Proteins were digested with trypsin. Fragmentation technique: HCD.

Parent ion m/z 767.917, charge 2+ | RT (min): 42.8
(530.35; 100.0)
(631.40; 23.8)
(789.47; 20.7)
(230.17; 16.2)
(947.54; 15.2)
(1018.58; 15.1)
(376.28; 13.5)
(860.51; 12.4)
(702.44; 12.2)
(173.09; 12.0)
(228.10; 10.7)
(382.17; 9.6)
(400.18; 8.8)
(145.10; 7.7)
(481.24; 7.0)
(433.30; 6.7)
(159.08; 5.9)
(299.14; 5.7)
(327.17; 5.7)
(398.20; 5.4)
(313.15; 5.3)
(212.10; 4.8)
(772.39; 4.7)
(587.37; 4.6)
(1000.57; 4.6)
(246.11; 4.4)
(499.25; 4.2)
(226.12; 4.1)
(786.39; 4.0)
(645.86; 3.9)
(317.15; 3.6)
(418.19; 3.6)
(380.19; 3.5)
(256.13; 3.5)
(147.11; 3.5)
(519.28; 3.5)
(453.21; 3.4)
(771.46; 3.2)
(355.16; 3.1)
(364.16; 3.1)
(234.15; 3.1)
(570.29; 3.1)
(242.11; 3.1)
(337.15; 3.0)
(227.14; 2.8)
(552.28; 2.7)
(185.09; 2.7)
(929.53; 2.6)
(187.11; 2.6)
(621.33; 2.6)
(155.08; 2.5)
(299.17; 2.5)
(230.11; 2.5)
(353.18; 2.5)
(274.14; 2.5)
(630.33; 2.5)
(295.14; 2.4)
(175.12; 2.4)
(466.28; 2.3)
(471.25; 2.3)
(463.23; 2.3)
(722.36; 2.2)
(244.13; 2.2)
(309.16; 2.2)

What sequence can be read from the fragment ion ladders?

Charge 2+ and m/z 767.917 put the neutral mass of the precursor at 1533.819 Da.

The y ions, taken from the C-terminus, build up from water plus a proton (19.018):
y1 376.28: +357.26 = K(+229.16)
y2 433.30: +57.02 = G
y3 530.35: +97.05 = P
y4 631.40: +101.05 = T
y5 702.44: +71.04 = A
y6 789.47: +87.03 = S
y7 860.51: +71.04 = A
y8 947.54: +87.03 = S
y9 1018.58: +71.04 = A
Gap between the last y ion and the whole peptide (MH+): 516.25 = a gap, left open

b fragments, read from the N-terminus, starting with one proton (1.007):
b2 173.09: +172.08 = tentatively A + T, order unknown
b3 274.14: +101.05 = T
b5 418.19: +144.05 = tentatively G + S, order unknown

The complement of y 1018.58 lies 99.06 from b 418.19: V

What the steps support is <172.08>T<144.05>VASASATPGK(tmt); they leave the rest open.

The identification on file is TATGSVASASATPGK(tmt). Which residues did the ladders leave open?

- TA: calculated 172.085, observed 172.08
- GS: calculated 144.053, observed 144.05
The peptide's calculated mass is 1533.820 Da.

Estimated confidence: confident, 99%
Fragment annotation: 530.35 y3, 631.40 y4, 789.47 y6, 230.17 tag ion, 947.54 y8, 1018.58 y9, 376.28 y1, 860.51 y7, 702.44 y5, 173.09 b2, 228.10 internal TGS-H2O, 400.18 b5-H2O, 145.10 a2, 433.30 y2, 159.08 internal TG, 327.17 internal ATPG, 313.15 b4-H2O, 212.10 internal ATG-H2O, 1000.57 y9-H2O, 246.11 internal TGS, 499.25 b6-H2O, 226.12 internal GSV-H2O, 317.15 internal ATGS, 418.19 b5, 256.13 b3-H2O, 771.46 y6-H2O, 570.29 b7-H2O, 929.53 y8-H2O, 187.11 internal SV, 155.08 b2-H2O, 230.11 internal ATG, 274.14 b3, 244.13 internal GSV